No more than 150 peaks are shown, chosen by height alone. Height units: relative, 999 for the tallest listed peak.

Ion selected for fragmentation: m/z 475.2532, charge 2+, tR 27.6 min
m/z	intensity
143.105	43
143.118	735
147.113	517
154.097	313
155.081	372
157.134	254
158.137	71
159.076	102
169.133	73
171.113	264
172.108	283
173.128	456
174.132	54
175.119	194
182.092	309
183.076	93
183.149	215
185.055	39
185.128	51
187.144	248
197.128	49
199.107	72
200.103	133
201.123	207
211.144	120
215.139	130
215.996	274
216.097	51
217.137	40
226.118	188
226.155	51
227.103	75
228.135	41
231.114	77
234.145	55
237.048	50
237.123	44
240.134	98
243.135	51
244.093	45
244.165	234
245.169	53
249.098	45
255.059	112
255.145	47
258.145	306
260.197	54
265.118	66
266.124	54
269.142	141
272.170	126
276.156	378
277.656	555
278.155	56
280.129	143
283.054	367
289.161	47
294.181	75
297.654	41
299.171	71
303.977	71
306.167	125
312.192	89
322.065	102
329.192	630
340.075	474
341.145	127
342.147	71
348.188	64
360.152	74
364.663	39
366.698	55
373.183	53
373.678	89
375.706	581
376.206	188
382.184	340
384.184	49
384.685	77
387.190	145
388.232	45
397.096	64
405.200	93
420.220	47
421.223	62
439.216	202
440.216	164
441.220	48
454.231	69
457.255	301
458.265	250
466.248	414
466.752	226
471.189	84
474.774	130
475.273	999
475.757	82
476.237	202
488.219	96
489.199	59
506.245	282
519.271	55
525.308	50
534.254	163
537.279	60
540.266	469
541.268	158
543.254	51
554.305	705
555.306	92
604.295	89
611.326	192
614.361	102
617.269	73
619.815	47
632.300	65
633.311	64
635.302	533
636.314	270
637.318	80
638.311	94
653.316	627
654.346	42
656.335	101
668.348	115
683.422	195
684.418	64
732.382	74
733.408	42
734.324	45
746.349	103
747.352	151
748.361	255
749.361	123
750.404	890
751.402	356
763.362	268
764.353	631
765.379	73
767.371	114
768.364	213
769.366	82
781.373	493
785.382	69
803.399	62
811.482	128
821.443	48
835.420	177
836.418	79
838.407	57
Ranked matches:
1) QAPLTYEK (confidence 98%)
Calculated mass: 948.4916 Da
Bonds covered: 6 of 7
Source protein: AT-rich interaction domain 1A (ARID1A, A0A3Q1M2B9)
Taxon: Bos taurus
Fragment ions:
147.113 → y1
172.108 → a2
182.092 → b2-18
183.076 → b2-17
200.103 → b2
258.145 → y2-18
276.156 → y2
280.129 → b3-17
294.181 → internal PLT-18
312.192 → internal PLT
366.698 → y6-18^2
375.706 → y6^2
376.206 → y6^2 13C
439.216 → y3
466.248 → precursor-18^2
466.752 → precursor-18^2 13C
540.266 → y4
541.268 → y4 13C
604.295 → internal PLTYE
656.335 → b6-18
750.404 → y6
751.402 → y6 13C
785.382 → b7-18
803.399 → b7
821.443 → y7
Probable co-eluting peptide: AVQFTEEK (2+), giving b2 171.113, b3 299.171, y3 405.200, y4 506.245, y5 653.316, y6 781.373

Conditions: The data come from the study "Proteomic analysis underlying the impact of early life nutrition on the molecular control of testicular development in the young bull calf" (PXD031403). This sample is of Bos taurus origin. Enzymatic digestion was performed using trypsin. Instrument: Q Exactive, HCD.